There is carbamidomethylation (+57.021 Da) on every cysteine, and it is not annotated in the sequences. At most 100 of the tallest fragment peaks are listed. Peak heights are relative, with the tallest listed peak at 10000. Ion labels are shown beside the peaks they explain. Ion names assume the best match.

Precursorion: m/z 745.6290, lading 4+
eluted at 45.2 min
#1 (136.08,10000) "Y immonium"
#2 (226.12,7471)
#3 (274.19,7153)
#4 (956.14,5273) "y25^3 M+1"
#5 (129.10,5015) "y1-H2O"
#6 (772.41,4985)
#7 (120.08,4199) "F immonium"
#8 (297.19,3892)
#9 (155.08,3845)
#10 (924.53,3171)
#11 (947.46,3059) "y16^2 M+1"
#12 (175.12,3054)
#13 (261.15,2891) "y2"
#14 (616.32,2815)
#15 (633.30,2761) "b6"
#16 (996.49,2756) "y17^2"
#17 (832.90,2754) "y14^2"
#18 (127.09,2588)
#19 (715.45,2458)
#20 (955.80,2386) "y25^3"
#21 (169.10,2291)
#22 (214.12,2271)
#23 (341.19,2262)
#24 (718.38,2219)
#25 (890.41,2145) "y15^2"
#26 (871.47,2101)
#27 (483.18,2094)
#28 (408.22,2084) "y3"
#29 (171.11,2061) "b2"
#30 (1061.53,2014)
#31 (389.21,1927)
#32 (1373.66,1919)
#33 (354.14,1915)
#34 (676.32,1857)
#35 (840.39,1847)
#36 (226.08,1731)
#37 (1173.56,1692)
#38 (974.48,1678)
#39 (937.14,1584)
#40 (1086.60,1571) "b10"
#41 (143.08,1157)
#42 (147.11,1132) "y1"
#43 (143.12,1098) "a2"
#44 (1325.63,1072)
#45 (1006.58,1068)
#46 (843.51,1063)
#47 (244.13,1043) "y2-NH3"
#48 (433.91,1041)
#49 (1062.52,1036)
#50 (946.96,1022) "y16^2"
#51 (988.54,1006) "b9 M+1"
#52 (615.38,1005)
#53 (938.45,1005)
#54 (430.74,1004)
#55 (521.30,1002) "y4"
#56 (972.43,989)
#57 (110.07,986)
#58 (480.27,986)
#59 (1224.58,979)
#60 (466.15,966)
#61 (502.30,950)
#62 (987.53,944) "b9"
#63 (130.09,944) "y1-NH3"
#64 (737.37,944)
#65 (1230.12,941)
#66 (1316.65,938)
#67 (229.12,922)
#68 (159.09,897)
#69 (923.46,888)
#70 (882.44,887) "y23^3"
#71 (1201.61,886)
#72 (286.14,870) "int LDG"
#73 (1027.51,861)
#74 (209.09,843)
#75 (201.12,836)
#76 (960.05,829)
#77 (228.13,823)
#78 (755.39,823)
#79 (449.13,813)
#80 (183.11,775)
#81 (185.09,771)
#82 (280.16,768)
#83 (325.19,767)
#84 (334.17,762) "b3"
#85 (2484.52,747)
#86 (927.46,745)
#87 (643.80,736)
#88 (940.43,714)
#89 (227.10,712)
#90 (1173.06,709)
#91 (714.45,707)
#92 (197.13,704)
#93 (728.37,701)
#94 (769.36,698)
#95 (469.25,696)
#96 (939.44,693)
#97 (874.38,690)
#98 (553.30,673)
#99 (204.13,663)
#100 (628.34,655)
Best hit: LGYANNRVVVLDGDTRYSTFSEIFNK picked at isotope +1 (90%)
Modifications: none
Formula: C133H204N36O42
Explained intensity: 34%
Observed mass: 2978.487 Da (M+1 peak)

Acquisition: The sample is from Homo sapiens. The proteins underwent trypsin digestion. The data were collected using HCD fragmentation.